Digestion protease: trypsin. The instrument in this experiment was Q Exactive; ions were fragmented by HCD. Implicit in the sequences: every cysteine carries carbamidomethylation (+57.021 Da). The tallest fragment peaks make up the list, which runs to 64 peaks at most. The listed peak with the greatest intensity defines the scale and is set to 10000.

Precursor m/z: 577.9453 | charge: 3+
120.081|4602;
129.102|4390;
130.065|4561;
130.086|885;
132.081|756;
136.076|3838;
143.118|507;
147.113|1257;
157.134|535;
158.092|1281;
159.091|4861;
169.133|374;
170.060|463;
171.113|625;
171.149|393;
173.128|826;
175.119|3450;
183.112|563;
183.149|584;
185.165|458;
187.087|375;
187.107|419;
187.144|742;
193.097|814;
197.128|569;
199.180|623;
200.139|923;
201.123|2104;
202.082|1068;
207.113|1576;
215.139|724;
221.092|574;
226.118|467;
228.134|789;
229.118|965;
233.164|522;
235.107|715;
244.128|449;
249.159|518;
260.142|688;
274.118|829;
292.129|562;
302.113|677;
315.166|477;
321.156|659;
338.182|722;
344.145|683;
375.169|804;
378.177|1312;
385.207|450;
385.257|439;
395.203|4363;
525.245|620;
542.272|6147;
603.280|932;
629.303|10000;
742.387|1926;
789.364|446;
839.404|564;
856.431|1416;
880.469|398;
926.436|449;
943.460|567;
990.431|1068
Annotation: 175.119: y1+, 338.182: y2+, 395.203: y3+, 542.272: y4+, 629.303: y5+, 742.387: y6+, 856.431: y7+, 943.460: y8+, 260.142: b2+, 375.169: b3+, 603.280: b5+, 789.364: b6+, 990.431: b8+, 158.092: y1-NH3+, 321.156: y2-NH3+, 378.177: y3-NH3+, 525.245: y4-NH3+, 839.404: y7-NH3+, 926.436: y8-NH3+, 173.128: int. LS-CO, 183.112: int. LS-H2O, 193.097: int. GY-CO, 200.139: int. NL-CO, 201.123: int. LS, 202.082: int. SN, 207.113: int. SF-CO, 221.092: int. GY, 228.134: int. NL, 229.118: int. DL, 235.107: int. SF, 244.128: int. KD, 274.118: int. WS, 292.129: int. SFG, 302.113: int. DW, 315.166: int. SNL, 344.145: int. DLD, 120.081: imm(F), 136.076: imm(Y), 159.091: imm(W)
First choice: MKDLDWSNLSFGYR
Assignment confidence: 98%
Not ruled out: -
PTMs: none | Precursor error: +3.1 ppm | Intensity explained: 75% | Bonds covered: 11 of 13 | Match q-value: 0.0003